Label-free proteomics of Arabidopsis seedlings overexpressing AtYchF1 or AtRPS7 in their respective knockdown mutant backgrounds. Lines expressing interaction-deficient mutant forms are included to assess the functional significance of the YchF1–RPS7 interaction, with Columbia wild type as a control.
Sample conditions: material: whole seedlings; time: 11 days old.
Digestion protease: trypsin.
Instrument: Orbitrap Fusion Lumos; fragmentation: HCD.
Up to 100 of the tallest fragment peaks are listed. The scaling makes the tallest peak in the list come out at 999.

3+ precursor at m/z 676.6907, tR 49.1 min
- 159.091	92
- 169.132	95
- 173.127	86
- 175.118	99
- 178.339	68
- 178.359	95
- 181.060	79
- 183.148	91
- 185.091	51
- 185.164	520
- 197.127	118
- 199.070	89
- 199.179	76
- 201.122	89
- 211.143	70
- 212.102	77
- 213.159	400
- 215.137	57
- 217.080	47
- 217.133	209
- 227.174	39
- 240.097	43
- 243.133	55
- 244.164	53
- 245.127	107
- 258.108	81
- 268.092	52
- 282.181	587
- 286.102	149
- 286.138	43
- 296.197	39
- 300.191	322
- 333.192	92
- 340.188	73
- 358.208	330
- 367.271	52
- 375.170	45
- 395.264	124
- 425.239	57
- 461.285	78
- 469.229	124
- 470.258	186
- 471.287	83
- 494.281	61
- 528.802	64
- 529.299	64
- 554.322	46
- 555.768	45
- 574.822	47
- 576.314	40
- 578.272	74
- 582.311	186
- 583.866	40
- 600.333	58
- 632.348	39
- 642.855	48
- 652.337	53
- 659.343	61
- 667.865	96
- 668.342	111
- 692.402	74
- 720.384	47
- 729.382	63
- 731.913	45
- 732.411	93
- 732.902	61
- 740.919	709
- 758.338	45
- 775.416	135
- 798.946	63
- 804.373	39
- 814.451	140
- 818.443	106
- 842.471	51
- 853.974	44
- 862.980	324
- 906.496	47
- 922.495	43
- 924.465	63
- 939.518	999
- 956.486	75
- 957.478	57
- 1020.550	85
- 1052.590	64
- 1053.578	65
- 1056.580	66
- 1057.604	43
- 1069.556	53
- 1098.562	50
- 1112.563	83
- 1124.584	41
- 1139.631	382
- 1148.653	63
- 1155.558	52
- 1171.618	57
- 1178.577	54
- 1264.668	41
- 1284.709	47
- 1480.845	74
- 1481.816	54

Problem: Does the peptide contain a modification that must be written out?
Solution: Yes, this peptide carries acetylation on the N-terminus.

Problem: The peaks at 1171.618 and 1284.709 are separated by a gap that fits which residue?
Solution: It works out to 113.091, which fits leucine or isoleucine (L/I) (residue mass 113.084).

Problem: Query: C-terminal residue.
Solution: Lysine (K)

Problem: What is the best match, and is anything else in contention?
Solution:
1) [+42.0106]-SSSPFPVLDNRPIDKWK [0.99]

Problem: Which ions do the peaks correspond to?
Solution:
- 159.091: W immonium
- 199.070: b2-H2O
- 217.080: b2
- 286.102: b3-H2O
- 333.192: y2
- 425.239: PVLD internal
- 461.285: y3
- 528.802: y8++
- 529.299: y8++ M+1
- 576.314: y4
- 642.855: y10++
- 692.402: y11++
- 731.913: y12-H2O++
- 732.411: y12-NH3++
- 740.919: y12++
- 814.451: y13++
- 853.974: y14-H2O++
- 862.980: y14++
- 906.496: y15++
- 1056.580: y8
- 1171.618: y9
- 1284.709: y10
- 1480.845: y12
Further peaks fit a co-eluting peptide: VISIPLEELPNK [z=2] - b2 213.159, b3 300.191, y3 358.208, y5 600.333, y6 729.382, y8 939.518, y10 1139.631